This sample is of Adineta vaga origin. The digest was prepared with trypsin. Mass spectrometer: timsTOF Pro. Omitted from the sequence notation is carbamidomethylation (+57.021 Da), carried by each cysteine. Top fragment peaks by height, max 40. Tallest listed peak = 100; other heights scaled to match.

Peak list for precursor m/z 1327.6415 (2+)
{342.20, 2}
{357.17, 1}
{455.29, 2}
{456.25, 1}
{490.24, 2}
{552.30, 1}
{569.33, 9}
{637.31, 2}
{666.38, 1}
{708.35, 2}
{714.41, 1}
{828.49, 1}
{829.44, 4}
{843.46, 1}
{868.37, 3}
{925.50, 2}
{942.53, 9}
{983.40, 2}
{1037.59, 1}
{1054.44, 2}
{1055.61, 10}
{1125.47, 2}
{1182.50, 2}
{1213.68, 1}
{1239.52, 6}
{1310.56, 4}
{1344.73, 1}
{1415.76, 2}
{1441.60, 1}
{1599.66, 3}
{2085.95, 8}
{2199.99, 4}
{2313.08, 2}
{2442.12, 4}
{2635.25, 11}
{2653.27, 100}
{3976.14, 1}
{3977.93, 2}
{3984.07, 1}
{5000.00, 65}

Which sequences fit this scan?
VIEINPYLLGTMAGGAADCAFWER
Probability: 0.99
Also possible: nothing close

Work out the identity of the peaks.
490.24 = y3 +WER, 637.31 = y4 +F, 708.35 = y5 +A, 868.37 = y6 +C, 983.40 = y7 +D, 1054.44 = y8 +A, 1125.47 = y9 +A, 1182.50 = y10 +G, 1239.52 = y11 +G, 1310.56 = y12 +A, 1441.60 = y13 +M, 1599.66 = y15 +GT, 2085.95 = y19, 2199.99 = y20 +N, 2313.08 = y21 +I, 2442.12 = y22 +E, 342.20 = b3 +VIE, 455.29 = b4 +I, 569.33 = b5 +N, 666.38 = b6 +P, 829.44 = b7 +Y, 942.53 = b8 +L, 1055.61 = b9 +L, 1213.68 = b11 +GT, 1344.73 = b12 +M, 1415.76 = b13 +A, 552.30 = b5-NH3, 925.50 = b8-NH3, 357.17 = int(EIN)

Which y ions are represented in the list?
y3, y4, y5, y6, y7, y8, y9, y10, y11, y12, y13, y15, y19, y20, y21 and y22.

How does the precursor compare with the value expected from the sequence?
The calculated m/z equals 1327.6407; accordingly, the error equals +0.6 ppm.

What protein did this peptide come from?
Phosphatidylserine decarboxylase (XAT740_LOCUS20175, A0A814RNJ8, Adineta ricciae), residues 107 to 130; the same sequence is also encoded elsewhere (other genes: 10).

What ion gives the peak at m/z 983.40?
Identity of m/z 983.40: y7 - the last 7 residues (DCAFWER), charge 1+.